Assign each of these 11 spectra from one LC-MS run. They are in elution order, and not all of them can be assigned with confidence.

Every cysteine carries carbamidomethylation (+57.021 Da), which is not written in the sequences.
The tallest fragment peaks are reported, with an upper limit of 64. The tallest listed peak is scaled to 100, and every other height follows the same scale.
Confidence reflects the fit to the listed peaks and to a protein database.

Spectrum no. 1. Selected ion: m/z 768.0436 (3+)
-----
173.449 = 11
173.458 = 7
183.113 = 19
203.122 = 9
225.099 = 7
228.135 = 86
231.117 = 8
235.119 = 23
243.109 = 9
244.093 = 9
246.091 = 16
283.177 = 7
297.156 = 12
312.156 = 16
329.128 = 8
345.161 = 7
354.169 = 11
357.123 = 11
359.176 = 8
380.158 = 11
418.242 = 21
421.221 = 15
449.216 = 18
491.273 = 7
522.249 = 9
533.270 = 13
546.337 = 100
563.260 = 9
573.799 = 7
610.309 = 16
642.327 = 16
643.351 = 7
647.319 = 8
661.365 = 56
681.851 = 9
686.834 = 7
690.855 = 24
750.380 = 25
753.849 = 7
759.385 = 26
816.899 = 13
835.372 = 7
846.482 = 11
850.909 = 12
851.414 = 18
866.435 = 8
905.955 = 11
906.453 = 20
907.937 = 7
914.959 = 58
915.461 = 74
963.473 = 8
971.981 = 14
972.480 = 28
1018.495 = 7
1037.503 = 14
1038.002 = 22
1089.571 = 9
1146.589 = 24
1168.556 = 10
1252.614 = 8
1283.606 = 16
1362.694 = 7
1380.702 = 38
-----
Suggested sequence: GAVMNPVDHPHGGGEGKN[+0.9840]SVGRK at M+1 (0.35)
Fragment assignments: 203.122 (internal VM-CO), 228.135 (b3), 231.117 (internal VM), 235.119 (internal HP), 244.093 (internal GGE), 246.091 (internal MN), 312.156 (internal PVD), 345.161 (internal VMN), 359.176 (b4), 449.216 (internal PVDH), 546.337 (y5), 573.799 (y12++), 642.327 (y13++), 643.351 (y6-H2O), 661.365 (y6), 681.851 (y14-H2O++), 690.855 (y14++), 750.380 (y15-H2O++), 759.385 (y15++), 816.899 (y16++), 846.482 (y8), 866.435 (y17++), 905.955 (y18-H2O++), 906.453 (y18-NH3++), 914.959 (y18++), 915.461 (y18++ 13C), 963.473 (y19-NH3++), 971.981 (y19++), 972.480 (y19++ 13C), 1037.503 (y20++), 1038.002 (y20++ 13C), 1089.571 (y11), 1146.589 (y12), 1362.694 (y14-H2O), 1380.702 (y14)

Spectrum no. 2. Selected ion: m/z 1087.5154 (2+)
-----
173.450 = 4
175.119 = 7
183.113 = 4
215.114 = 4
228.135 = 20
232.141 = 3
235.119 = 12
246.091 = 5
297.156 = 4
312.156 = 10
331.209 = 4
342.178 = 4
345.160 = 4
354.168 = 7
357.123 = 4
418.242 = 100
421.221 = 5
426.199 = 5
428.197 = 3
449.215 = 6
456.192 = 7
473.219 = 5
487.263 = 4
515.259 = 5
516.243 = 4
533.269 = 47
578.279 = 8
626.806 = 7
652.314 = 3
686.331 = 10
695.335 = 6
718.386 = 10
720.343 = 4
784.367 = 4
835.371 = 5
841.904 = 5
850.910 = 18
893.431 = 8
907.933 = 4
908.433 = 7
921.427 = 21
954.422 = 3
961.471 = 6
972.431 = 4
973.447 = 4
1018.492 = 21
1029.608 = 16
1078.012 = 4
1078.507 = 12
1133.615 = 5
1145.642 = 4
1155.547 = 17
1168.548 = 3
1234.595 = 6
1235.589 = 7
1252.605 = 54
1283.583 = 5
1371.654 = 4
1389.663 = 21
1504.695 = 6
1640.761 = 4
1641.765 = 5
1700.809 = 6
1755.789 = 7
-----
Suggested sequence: GAVMNPVDHPHGGGEGKN[+0.9840]SVGR at M+1 (0.90)
Fragment assignments: 175.119 (y1), 215.114 (y2-NH3), 228.135 (b3), 232.141 (y2), 235.119 (internal HP), 246.091 (internal MN), 312.156 (internal PVD), 331.209 (y3), 345.160 (internal VMN), 418.242 (y4), 426.199 (internal NPVD), 449.215 (internal PVDH), 456.192 (b5-NH3), 473.219 (b5), 515.259 (y5-H2O), 516.243 (y5-NH3), 533.269 (y5), 626.806 (y13++), 652.314 (b7-NH3), 686.331 (y14-H2O++), 695.335 (y14++), 718.386 (y7), 784.367 (b8), 841.904 (y17-H2O++), 850.910 (y17++), 893.431 (a9), 907.933 (y18++), 908.433 (y18++ 13C), 921.427 (b9), 961.471 (y10), 973.447 (y19++), 1078.012 (p-H2O++), 1078.507 (p-NH3++), 1155.547 (b11), 1234.595 (y13-H2O), 1235.589 (y13-NH3), 1252.605 (y13), 1371.654 (y14-H2O), 1389.663 (y14), 1504.695 (y15), 1640.761 (b17), 1641.765 (b17 13C), 1700.809 (y17), 1755.789 (b18)

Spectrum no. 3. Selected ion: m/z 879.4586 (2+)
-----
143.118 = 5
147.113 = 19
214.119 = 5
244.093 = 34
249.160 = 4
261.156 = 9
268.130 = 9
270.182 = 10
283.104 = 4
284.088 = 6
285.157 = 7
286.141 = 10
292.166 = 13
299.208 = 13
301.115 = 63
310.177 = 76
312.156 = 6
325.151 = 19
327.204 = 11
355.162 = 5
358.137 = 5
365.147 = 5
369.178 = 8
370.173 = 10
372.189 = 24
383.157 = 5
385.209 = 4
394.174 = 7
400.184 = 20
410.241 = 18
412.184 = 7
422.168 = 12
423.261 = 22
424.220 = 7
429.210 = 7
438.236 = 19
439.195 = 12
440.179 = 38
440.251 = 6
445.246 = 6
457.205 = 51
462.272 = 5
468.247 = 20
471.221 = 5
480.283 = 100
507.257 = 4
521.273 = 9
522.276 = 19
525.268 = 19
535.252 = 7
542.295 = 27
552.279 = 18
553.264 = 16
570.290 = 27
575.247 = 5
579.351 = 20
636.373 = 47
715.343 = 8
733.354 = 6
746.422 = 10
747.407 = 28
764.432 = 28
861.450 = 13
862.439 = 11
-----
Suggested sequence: unidentified

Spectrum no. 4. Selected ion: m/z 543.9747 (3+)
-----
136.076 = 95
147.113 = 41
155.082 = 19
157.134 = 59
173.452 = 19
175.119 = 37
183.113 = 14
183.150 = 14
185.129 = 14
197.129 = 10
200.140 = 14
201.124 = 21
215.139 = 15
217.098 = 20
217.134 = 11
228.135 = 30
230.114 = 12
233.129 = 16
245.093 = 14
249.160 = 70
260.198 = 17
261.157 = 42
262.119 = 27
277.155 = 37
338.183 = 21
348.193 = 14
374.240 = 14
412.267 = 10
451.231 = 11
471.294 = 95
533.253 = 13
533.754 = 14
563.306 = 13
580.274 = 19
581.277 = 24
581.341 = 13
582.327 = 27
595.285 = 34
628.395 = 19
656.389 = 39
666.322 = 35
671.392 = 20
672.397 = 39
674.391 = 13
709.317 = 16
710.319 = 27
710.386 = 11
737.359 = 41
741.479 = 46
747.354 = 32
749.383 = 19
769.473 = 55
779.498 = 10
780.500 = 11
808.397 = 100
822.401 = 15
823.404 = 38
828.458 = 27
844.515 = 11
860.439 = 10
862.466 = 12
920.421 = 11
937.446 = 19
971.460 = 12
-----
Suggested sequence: AIGPYSLVTQQPLGGK at M+1 (0.90)
Fragment assignments: 136.076 (imm. Y), 147.113 (y1), 157.134 (a2), 185.129 (b2), 228.135 (internal LGG), 261.157 (y3), 374.240 (y4), 471.294 (y5), 582.327 (y6-NH3), 710.386 (y7-NH3), 828.458 (y8)

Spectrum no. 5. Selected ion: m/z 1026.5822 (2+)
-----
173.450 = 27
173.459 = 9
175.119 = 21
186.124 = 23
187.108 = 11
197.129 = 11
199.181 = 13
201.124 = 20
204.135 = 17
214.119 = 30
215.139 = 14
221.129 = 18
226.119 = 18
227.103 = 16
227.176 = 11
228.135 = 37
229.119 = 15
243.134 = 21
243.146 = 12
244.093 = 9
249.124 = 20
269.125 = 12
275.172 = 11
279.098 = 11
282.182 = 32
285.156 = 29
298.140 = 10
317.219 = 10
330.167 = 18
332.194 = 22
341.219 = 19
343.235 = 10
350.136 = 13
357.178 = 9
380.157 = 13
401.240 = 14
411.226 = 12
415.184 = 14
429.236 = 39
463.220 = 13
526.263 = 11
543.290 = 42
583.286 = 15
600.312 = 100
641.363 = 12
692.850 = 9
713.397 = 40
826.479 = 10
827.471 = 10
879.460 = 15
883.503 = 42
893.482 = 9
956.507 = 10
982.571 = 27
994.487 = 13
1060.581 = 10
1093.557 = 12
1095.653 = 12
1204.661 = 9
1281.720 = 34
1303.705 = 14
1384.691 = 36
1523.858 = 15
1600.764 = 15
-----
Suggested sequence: VSLEVNKGEIVGLLGPNGAGK at M+1 (0.99)
Fragment assignments: 186.124 (y2-H2O), 187.108 (b2), 199.181 (internal LL-CO), 201.124 (internal SL), 204.135 (y2), 214.119 (internal VN), 215.139 (internal LE-CO), 227.176 (internal LL), 229.119 (internal EV), 243.134 (internal LE), 243.146 (internal NK), 269.125 (internal GPN), 275.172 (y3), 282.182 (b3-H2O), 330.167 (internal SLE), 332.194 (y4), 341.219 (internal GLLG), 401.240 (a4), 411.226 (b4-H2O), 429.236 (b4), 526.263 (y6-NH3), 543.290 (y6), 583.286 (y7-NH3), 600.312 (y7), 641.363 (y14++), 713.397 (y8), 826.479 (y9), 827.471 (b8), 883.503 (y10), 956.507 (b9), 982.571 (y11), 1095.653 (y12), 1281.720 (y14), 1523.858 (y16)

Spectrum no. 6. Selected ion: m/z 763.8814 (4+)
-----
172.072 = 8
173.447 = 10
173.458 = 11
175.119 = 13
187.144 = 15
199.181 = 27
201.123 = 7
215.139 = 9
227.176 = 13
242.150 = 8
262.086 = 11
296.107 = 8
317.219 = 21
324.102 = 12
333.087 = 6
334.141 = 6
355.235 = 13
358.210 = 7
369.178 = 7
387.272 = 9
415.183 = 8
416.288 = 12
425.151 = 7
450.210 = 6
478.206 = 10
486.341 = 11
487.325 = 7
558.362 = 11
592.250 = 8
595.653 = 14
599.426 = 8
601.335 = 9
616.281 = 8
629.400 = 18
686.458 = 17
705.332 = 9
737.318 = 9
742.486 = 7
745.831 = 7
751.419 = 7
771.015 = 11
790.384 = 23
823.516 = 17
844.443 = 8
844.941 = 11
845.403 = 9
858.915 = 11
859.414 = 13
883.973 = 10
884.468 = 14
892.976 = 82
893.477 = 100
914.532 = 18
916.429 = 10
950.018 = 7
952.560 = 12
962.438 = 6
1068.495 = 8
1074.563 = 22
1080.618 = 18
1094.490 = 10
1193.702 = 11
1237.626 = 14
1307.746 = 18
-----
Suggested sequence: ILQMHANN[+0.9840]REEIEHVYCGDIAAAVGLK (0.50) or ILQMHAN[+0.9840]NREEIEHVYCGDIAAAVGLK (0.40)
Same sequence; the site is what is uncertain.
Fragment assignments for the leading candidate: 199.181 (a2), 227.176 (b2), 242.150 (internal AAV), 317.219 (y3), 333.087 (internal CGD), 355.235 (b3), 416.288 (y4), 487.325 (y5), 558.362 (y6), 629.400 (y7), 742.486 (y8), 771.015 (b19+++), 790.384 (b13++), 858.915 (b14++), 859.414 (b14++ 13C), 914.532 (y10), 1074.563 (y11), 1237.626 (y12)

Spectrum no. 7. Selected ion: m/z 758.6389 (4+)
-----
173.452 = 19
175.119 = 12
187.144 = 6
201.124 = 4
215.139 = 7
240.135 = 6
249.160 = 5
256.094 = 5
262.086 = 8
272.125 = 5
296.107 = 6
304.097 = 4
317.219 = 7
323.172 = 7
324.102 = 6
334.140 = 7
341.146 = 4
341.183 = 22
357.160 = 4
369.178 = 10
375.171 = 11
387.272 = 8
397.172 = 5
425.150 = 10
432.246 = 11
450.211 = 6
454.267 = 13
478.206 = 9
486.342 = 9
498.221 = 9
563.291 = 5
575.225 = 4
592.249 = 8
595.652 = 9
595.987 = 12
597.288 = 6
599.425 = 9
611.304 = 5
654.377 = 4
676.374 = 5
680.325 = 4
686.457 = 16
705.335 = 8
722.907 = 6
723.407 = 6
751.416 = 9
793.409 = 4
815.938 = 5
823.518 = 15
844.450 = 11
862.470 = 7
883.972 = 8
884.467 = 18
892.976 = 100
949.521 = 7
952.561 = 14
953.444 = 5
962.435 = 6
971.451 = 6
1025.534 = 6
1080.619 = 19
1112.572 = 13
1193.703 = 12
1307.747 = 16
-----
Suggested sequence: LTN[-17.0265]GIEVTCYIPGEGHNLQEHSIVLVR (0.70)
Fragment assignments: 175.119 (y1), 187.144 (a2), 201.124 (internal VT), 215.139 (b2), 256.094 (internal TN[-17.0265]G), 262.086 (internal TC), 296.107 (internal CY-CO), 324.102 (internal CY), 341.146 (internal PGEG), 341.183 (a4), 369.178 (b4), 387.272 (y3), 397.172 (internal N[-17.0265]GIE), 425.150 (internal TCY), 478.206 (internal PGEGH), 486.342 (y4), 592.249 (internal PGEGHN), 595.652 (y16+++), 595.987 (y16+++ 13C), 599.425 (y5), 611.304 (b6), 654.377 (y11++), 686.457 (y6), 722.907 (y12++), 723.407 (y12++ 13C), 751.416 (y13++), 793.409 (b8-H2O), 815.938 (y14++), 823.518 (y7), 844.450 (y15++), 883.972 (y16-H2O++), 884.467 (y16-NH3++), 892.976 (y16++), 949.521 (y17++), 952.561 (y8), 953.444 (b9-H2O), 971.451 (b9), 1080.619 (y9), 1193.703 (y10), 1307.747 (y11)

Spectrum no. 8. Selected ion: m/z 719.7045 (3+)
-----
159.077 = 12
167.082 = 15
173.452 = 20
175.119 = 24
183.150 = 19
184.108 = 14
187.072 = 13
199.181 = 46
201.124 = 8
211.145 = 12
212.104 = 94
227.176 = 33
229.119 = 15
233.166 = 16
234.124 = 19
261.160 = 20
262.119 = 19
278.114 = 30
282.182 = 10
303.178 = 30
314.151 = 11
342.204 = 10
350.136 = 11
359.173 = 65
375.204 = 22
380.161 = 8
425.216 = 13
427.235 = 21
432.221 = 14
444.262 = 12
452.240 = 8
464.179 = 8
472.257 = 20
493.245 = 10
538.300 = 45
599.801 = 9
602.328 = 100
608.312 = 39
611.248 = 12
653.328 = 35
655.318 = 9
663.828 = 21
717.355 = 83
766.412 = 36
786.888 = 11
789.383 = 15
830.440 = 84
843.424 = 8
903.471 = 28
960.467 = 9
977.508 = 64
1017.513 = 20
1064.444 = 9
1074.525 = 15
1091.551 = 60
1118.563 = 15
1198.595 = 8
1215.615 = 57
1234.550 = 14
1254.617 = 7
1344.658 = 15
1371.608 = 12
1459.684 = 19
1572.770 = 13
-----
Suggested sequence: PNFLILDEPTNHLDIYSR (0.99)
Fragment assignments: 175.119 (y1), 184.108 (a2), 212.104 (b2), 342.204 (internal ILD), 359.173 (b3), 375.204 (internal NFL), 425.216 (y3), 444.262 (a4), 452.240 (y7++), 472.257 (b4), 538.300 (y4), 599.801 (y10-NH3++), 608.312 (y10++), 653.328 (y5), 663.828 (y11-H2O++), 766.412 (y6), 786.888 (y13++), 843.424 (y14++), 903.471 (y7), 1017.513 (y8), 1118.563 (y9), 1198.595 (y10-NH3), 1215.615 (y10), 1344.658 (y11), 1459.684 (y12), 1572.770 (y13)

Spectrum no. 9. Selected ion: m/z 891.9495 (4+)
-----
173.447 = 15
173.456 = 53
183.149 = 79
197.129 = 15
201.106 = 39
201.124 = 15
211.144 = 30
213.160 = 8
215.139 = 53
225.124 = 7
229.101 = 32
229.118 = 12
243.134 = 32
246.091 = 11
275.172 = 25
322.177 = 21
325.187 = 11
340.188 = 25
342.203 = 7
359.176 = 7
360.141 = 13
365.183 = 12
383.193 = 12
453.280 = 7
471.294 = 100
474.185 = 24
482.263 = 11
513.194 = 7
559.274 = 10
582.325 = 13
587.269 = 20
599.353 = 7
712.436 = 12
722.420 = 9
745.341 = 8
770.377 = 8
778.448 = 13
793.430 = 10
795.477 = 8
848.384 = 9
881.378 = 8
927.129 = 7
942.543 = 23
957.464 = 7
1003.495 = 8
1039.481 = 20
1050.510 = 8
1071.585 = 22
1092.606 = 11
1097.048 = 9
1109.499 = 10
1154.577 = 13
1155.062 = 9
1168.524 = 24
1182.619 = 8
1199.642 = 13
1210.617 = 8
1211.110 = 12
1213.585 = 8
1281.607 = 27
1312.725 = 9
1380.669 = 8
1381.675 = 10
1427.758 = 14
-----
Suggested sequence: no peptide assigned

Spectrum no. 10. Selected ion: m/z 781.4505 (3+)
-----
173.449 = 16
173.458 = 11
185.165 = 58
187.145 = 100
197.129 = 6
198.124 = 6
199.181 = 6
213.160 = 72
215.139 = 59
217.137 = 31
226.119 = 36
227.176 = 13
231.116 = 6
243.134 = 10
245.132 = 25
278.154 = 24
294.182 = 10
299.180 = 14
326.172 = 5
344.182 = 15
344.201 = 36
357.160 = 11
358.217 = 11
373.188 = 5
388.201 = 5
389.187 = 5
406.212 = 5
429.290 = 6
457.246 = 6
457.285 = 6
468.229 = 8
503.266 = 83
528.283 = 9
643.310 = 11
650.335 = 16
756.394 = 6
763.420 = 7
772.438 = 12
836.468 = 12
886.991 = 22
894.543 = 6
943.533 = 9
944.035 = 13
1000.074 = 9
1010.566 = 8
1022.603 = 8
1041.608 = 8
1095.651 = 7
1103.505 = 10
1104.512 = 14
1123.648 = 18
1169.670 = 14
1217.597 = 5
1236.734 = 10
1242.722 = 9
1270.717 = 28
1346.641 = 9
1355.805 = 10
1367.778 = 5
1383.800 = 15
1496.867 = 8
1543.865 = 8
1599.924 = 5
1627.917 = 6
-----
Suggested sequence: LVMLLTGAPSIRDVILFPQMK (0.99)
Fragment assignments: 185.165 (a2), 213.160 (b2), 226.119 (internal GAP), 278.154 (y2), 344.201 (b3), 357.160 (internal PQM), 358.217 (internal MLL), 373.188 (internal FPQ), 388.201 (y3-H2O), 389.187 (y3-NH3), 406.212 (y3), 429.290 (a4), 457.285 (b4), 503.266 (y4), 650.335 (y5), 763.420 (y6), 772.438 (y13++), 836.468 (y15++), 886.991 (y16++), 943.533 (y17++), 944.035 (y17++ 13C), 1000.074 (y18++), 1367.778 (b13), 1543.865 (y13)

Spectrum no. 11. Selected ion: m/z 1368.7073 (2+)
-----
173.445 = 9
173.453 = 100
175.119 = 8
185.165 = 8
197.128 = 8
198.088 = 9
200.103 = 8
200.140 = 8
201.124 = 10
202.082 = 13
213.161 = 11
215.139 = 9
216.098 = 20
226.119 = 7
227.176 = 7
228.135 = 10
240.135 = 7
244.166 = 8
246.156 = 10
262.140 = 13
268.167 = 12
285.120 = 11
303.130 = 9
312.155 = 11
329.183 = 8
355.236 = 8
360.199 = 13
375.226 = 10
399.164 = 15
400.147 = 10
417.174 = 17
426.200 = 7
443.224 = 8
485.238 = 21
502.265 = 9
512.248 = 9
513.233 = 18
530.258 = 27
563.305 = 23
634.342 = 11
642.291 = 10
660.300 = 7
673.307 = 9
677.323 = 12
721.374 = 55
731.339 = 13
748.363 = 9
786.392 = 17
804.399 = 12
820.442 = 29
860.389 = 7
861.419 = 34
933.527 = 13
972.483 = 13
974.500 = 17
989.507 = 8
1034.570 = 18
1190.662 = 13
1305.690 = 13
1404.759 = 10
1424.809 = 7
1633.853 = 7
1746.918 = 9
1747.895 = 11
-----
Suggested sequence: SNTNIFAQLIDDVN[+0.9840]GVTLVSASTIDK (0.98)
Fragment assignments: 185.165 (internal LV-CO), 197.128 (internal TL-H2O), 198.088 (internal NT-H2O), 200.103 (internal AQ), 200.140 (internal NI-CO), 201.124 (internal VT), 202.082 (b2), 213.161 (internal LV), 215.139 (internal TL), 216.098 (internal NT), 227.176 (internal LI), 228.135 (internal NI), 262.140 (y2), 285.120 (b3-H2O), 303.130 (b3), 329.183 (internal TNI), 355.236 (internal QLI), 375.226 (y3), 399.164 (b4-H2O), 400.147 (b4-NH3), 417.174 (b4), 443.224 (internal NTNI), 502.265 (a5), 512.248 (b5-H2O), 513.233 (b5-NH3), 530.258 (b5), 563.305 (y5), 634.342 (y6), 660.300 (b6-NH3), 677.323 (b6), 721.374 (y7), 731.339 (b7-NH3), 748.363 (b7), 820.442 (y8), 933.527 (y9), 972.483 (b9-NH3), 989.507 (b9), 1034.570 (y10), 1190.662 (y12), 1305.690 (y13), 1404.759 (y14), 1747.895 (y17)

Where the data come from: Source species: Fusobacterium nucleatum subsp. nucleatum ATCC 23726. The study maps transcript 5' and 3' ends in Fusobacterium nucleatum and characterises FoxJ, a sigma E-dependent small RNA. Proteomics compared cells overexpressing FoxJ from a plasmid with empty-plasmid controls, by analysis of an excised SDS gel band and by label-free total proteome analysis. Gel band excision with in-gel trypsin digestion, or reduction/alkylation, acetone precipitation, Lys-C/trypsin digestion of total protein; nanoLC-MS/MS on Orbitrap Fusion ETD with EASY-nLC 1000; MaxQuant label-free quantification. Recorded for this sample: strain: ATCC 23726; material: cells; genome: NZ_CP028109.1. The protease used was trypsin. Tandem mass spectra were obtained on Orbitrap Fusion by means of HCD fragmentation.